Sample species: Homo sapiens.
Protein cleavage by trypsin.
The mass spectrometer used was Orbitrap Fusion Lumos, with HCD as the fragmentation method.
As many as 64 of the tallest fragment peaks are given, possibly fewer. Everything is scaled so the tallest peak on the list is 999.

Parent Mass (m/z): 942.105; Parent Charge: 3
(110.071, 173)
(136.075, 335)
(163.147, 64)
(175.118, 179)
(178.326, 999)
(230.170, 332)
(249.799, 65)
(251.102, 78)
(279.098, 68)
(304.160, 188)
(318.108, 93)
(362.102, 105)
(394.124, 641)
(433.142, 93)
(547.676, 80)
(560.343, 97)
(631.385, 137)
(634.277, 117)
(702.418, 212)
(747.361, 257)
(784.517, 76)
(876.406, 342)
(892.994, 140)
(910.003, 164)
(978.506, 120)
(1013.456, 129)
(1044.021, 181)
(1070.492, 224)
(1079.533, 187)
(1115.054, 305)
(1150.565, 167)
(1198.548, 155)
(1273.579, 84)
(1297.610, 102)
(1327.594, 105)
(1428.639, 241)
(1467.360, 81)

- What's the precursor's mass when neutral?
  Neutral mass: 2823.293 Da; formula: (m/z − 1.00728) × 3.

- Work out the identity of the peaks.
  175.12 [y1], 304.16 [y2], 634.28 [y5], 747.36 [y6], 876.41 [y7], 1013.46 [y8], 1070.49 [y9], 1198.55 [y10], 1327.59 [y11], 1428.64 [y12], 978.51 [y15(2+)], 1044.02 [y16(2+)], 1079.53 [y17(2+)], 1115.05 [y18(2+)], 1150.57 [y19(2+)], 279.10 [b2], 394.12 [b3], 1297.61 [b10], 251.10 [a2], 318.11 [int DMA], 362.10 [int DDM], 560.34 [int AMK(tmt)], 110.07 [imm H], 136.08 [imm Y], 230.17 [intact tag]

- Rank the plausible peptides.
  YDDMAAAMK(tmt)AVTEQGHELSNEER 0.99

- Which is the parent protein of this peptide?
  14-3-3 protein beta/alpha (YWHAB, P31946), residues 21 to 43.